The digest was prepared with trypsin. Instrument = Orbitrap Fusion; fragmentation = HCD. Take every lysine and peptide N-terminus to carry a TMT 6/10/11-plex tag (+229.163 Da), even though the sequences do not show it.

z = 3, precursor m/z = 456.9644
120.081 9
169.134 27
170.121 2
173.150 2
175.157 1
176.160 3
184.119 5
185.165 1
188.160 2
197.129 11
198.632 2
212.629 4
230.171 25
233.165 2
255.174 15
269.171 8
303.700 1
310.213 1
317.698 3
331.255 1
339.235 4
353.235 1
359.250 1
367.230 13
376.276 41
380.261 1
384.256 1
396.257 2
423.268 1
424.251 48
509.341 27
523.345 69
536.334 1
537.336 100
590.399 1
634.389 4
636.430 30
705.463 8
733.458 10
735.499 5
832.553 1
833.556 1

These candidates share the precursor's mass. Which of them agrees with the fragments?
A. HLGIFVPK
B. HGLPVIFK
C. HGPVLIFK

Final answer: B, HGLPVIFK. Matching b and y ions: 6 for A, 14 for B and 8 for C.

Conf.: confident
Peaks accounted for: 376.276 (y1), 523.345 (y2), 636.430 (y3), 735.499 (y4), 832.553 (y5), 367.230 (b1), 184.119 (b1²⁺), 424.251 (b2), 212.629 (b2²⁺), 537.336 (b3), 269.171 (b3²⁺), 634.389 (b4), 317.698 (b4²⁺), 733.458 (b5), 359.250 (y1-NH3), 339.235 (a1), 396.257 (a2), 509.341 (a3), 705.463 (a5), 169.134 (int(PV-CO)), 197.129 (int(PV)), 310.213 (int(LPV)), 120.081 (F immonium), 230.171 (whole tag)